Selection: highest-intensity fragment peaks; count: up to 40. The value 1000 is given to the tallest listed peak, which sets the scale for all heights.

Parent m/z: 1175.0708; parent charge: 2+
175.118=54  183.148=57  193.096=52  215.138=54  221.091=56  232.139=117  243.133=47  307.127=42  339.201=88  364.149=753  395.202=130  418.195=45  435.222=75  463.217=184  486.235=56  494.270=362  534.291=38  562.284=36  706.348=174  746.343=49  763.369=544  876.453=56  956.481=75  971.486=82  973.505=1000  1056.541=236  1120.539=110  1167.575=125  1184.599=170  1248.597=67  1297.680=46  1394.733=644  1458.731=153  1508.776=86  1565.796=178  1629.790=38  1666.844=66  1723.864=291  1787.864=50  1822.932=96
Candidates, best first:
1. GYE[Methyl]VVGTGNPIQM[Oxidation]PIGPDVYGR (90%)
PTMs: methylation on E3 and oxidation on M13 | Precursor mass error: -8.5 ppm | Matched intensity: 95% | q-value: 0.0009 | Organism: Flavobacterium johnsoniae | Precursor neutral mass: 2348.127 Da
Identified fragments:
  973.505 y9
  364.149 b3
  1394.733 y13-CH4SO
  763.369 y7
  494.270 y4
  1723.864 y17-CH4SO
  1056.541 y10-CH4SO
  463.217 b4
  1565.796 y15-CH4SO
  706.348 y6
  1184.599 y11-CH4SO
  1458.731 y13
  395.202 y3
  232.139 y2
  1120.539 y10
  1822.932 y18-CH4SO
  339.201 internal PIQ
  1508.776 y14-CH4SO
  956.481 y9-NH3
  435.222 a4
  1248.597 y11
  1666.844 y16-CH4SO
  486.235 internal PIQM[Oxidation]
  876.453 y8
  221.091 b2
  175.118 y1
  215.138 internal E[Methyl]V-CO
  193.096 a2
  1787.864 y17
  746.343 y7-NH3
  243.133 internal E[Methyl]V
  1297.680 y12-CH4SO
  307.127 internal YE[Methyl]
  534.291 a5
  1629.790 y15
  562.284 b5

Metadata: The sample was prepared from Flavobacterium johnsoniae UW101. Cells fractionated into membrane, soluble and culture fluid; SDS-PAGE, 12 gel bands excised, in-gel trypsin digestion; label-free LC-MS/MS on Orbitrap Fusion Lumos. Sample details: strain: UW101; material: soluble fraction; extract: SDS-PAGE gel bands, trypsin digest. Digested with trypsin. Spectrometer: Orbitrap Fusion Lumos.